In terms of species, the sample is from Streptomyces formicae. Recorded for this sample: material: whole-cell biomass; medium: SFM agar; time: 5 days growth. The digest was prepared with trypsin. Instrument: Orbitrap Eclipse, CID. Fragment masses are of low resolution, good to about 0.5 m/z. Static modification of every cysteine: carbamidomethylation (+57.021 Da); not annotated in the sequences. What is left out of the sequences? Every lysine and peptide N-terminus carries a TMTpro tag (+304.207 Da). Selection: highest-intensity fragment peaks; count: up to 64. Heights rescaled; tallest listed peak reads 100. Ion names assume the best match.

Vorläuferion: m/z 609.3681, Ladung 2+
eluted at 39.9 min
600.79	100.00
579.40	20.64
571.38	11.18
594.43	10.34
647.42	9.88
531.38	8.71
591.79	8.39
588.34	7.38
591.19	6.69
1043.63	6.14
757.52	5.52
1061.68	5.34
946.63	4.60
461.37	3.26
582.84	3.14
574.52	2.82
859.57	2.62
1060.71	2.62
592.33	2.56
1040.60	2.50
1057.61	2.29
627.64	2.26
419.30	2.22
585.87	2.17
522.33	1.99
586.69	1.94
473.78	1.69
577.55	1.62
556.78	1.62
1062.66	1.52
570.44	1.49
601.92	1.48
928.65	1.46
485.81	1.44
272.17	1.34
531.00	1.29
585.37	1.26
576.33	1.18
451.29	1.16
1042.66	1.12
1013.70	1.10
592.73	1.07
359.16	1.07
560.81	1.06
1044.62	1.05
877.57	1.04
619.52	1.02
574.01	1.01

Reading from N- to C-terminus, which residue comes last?
R, arginine.

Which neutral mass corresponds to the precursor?
Result 1216.722 Da; calc: (m/z − 1.00728) × 2.

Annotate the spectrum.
[(571.38, "y5"), (757.52, "y7 +GE"), (461.37, "b1 +R"), (647.42, "b3 +GE"), (859.57, "b5 +VL"), (946.63, "b6 +S"), (1043.63, "b7 +P"), (600.79, "p-H2O^2+"), (1044.62, "b7 iso1")]

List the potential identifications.
RGEVLSPR
How sure: 0.95

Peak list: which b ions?
b1, b3, b5, b6 and b7.

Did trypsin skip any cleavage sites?
1 missed: after R1.

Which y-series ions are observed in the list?
y5 and y7.

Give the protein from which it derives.
Putative glycosyltransferase (KY5_4995c, A0A291QEX9), residues 137 to 144.